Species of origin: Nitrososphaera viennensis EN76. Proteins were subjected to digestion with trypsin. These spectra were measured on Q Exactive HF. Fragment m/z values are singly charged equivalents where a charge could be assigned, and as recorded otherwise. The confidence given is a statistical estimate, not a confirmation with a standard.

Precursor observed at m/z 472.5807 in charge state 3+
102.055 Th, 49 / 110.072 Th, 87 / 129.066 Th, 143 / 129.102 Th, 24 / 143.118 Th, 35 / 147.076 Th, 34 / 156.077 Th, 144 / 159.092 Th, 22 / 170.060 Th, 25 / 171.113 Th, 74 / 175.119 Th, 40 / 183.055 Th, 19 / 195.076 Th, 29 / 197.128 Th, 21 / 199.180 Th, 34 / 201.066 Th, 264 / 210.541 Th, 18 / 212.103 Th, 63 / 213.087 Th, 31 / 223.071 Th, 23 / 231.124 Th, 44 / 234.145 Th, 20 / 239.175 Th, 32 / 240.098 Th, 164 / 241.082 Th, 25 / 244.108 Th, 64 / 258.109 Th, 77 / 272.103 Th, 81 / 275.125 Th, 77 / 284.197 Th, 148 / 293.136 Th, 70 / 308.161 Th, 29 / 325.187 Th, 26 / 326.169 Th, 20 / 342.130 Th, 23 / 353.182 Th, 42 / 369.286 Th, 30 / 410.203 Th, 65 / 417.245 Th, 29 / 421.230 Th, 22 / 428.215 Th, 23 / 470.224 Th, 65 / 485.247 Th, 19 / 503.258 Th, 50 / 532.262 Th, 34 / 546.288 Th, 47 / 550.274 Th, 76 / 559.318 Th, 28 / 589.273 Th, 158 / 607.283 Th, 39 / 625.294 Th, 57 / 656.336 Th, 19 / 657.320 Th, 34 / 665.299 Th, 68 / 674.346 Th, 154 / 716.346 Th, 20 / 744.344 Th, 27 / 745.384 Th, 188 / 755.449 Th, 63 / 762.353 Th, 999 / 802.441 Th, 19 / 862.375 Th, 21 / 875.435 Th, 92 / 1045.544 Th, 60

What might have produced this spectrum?
EQIGLIPDEKHH
Certainty: 99%

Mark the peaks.
102.06 [a1+], 110.07 [imm. H], 143.12 [int. IG-CO], 156.08 [y1+], 171.11 [int. IG], 213.09 [int. PD], 240.10 [b2-H2O+], 241.08 [b2-NH3+], 258.11 [b2+], 275.13 [y2-H2O+], 284.20 [int. IGL], 293.14 [y2+], 326.17 [int. IPD], 342.13 [int. PDE], 353.18 [b3-H2O+], 410.20 [b4-H2O+], 421.23 [y3+], 428.22 [b4+], 470.22 [int. PDEK], 532.26 [y4-H2O+], 550.27 [y4+], 607.28 [int. PDEKH], 665.30 [y5+], 744.34 [y6-H2O+], 762.35 [y6+], 875.44 [y7+], 1045.54 [y9+]

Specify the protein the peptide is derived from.
Uncharacterized protein (NVIE_004540, A0A060HGB8), residues 70 to 81.

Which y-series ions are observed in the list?
y1, y2, y3, y4, y5, y6, y7 and y9.